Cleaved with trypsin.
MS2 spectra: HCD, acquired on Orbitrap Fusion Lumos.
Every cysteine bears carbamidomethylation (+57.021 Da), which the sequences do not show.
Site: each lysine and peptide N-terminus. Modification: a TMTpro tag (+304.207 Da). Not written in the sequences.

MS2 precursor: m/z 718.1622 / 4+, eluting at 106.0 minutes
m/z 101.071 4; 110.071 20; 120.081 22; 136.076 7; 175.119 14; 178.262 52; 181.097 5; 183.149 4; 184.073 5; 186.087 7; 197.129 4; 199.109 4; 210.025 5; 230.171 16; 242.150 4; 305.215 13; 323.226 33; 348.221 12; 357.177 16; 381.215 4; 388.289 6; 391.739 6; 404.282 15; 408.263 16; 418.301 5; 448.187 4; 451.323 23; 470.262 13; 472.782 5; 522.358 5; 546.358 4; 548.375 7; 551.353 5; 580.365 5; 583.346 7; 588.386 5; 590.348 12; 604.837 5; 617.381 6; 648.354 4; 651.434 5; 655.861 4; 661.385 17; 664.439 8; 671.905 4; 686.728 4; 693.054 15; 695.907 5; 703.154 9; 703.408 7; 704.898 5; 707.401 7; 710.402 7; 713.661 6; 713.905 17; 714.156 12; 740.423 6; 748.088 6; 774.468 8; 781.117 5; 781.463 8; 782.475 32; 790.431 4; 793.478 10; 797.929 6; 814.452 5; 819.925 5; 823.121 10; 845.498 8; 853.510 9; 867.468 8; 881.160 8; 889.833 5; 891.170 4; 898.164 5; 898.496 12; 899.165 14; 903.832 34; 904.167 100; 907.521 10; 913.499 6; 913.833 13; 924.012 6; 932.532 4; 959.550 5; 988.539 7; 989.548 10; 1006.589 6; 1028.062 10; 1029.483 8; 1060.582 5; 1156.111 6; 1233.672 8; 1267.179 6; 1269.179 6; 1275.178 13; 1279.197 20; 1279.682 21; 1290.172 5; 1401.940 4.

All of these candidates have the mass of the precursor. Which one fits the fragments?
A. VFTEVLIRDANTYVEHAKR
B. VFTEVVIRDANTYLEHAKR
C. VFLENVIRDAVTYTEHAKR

Answer: C
Counting the matched b and y ions gives 8 for A, 9 for B and 20 for C.

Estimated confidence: 0.99
Peak annotations: 110.071 immonium H, 120.081 immonium F, 136.076 immonium Y, 175.119 y1+, 305.215 whole tag, 357.177 int LEN, 404.282 b1+, 408.263 y4++, 470.262 y9+++, 472.782 y5++, 551.353 b2+, 604.837 y7++, 664.439 b3+, 693.054 y15+++, 695.907 b9++, 704.898 y9++, 713.661 precursor-H2O++++, 713.905 precursor-NH3++++, 714.156 precursor-NH3++++ iso1, 740.423 y10++, 793.478 b4+, 797.929 y11++, 867.468 y12-NH3++, 899.165 b18+++, 907.521 b5+, 924.012 y13-NH3++, 932.532 y13++, 989.548 b6-NH3+, 1006.589 b6+, 1028.062 b15++, 1233.672 y18++